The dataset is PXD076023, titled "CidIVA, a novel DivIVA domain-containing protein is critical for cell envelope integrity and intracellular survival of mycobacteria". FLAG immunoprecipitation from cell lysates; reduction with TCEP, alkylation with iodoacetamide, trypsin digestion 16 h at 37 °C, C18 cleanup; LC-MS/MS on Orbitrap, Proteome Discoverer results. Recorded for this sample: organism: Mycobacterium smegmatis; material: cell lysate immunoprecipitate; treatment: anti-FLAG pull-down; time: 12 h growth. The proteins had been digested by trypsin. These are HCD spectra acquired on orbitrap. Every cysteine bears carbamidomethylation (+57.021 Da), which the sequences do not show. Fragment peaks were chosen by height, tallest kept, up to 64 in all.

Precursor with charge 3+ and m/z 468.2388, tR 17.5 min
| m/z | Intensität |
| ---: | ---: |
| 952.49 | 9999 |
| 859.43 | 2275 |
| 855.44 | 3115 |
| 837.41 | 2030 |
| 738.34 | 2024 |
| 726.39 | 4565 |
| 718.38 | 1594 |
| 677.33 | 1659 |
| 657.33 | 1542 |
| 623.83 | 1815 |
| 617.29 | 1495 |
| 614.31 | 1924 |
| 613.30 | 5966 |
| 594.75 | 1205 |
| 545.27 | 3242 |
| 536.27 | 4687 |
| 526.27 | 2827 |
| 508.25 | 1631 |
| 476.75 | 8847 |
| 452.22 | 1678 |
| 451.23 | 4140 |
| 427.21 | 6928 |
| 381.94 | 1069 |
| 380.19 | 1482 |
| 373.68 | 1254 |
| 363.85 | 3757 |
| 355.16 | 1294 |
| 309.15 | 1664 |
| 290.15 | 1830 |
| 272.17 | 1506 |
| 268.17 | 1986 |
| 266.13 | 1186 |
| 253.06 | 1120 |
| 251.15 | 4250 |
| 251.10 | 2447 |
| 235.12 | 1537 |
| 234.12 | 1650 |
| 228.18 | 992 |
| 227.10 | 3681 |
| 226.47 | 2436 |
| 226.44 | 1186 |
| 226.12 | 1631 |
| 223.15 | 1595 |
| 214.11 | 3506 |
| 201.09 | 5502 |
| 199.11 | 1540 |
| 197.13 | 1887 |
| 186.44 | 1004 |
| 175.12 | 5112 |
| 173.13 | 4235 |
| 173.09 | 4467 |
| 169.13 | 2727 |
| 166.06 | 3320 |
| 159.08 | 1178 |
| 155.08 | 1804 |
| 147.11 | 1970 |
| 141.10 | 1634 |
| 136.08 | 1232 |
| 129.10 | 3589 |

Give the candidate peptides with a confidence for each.
AEIHPELSVHDR [high]

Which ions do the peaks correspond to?
- y1, 175.12
- y2, 290.15
- y3, 427.21
- y3^2, 214.11
- y4, 526.27
- y5, 613.30
- y6, 726.39
- y7, 855.44
- y8, 952.49
- y8^2, 476.75
- y9^2, 545.27
- y9^3, 363.85
- b2, 201.09
- b4, 451.23
- b4^2, 226.12
- b6, 677.33
- y7-H2O, 837.41
- y9-H2O^2, 536.27
- y11-H2O^2, 657.33
- b8-H2O, 859.43
- a2, 173.09
- internal PE-CO, 199.11
- internal IH-CO, 223.15
- internal PE, 227.10
- internal HP, 235.12
- internal IH, 251.15
- internal EIH, 380.19